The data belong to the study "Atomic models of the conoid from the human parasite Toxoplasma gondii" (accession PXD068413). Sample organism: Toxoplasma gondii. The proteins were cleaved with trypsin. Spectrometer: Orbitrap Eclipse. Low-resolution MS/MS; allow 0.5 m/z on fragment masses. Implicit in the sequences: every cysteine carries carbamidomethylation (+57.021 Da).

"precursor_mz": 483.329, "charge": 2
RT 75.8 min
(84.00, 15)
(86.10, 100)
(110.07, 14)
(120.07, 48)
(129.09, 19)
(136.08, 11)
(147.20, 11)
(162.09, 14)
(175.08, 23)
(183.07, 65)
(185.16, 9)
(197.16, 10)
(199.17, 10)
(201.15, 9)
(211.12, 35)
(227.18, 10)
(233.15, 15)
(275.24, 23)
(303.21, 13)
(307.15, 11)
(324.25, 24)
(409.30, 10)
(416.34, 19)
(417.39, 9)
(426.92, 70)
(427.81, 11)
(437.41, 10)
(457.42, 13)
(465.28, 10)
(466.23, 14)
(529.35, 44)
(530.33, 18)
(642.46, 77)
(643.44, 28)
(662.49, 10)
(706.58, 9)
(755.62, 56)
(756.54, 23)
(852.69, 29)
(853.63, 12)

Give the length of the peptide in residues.
Peptide length = 8 residues.

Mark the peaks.
- 642.46: y5
- 426.92: y7^2+
- 183.07: a2
- 755.62: y6
- 529.35: y4
- 211.12: b2
- 852.69: y7
- 643.44: y5 iso1
- 324.25: b3
- 175.08: y1
- 756.54: y6 iso1
- 416.34: y3
- 530.33: y4 iso1
- 303.21: y2
- 853.63: y7 iso1
- 409.30: a4
- 437.41: b4

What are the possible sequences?
LPLLLLQR
ID confidence: 99%

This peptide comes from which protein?
Protein kinase domain-containing protein (TGME49_272475, S8GJB9), residues 705 to 712.

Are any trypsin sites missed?
No missed cleavages.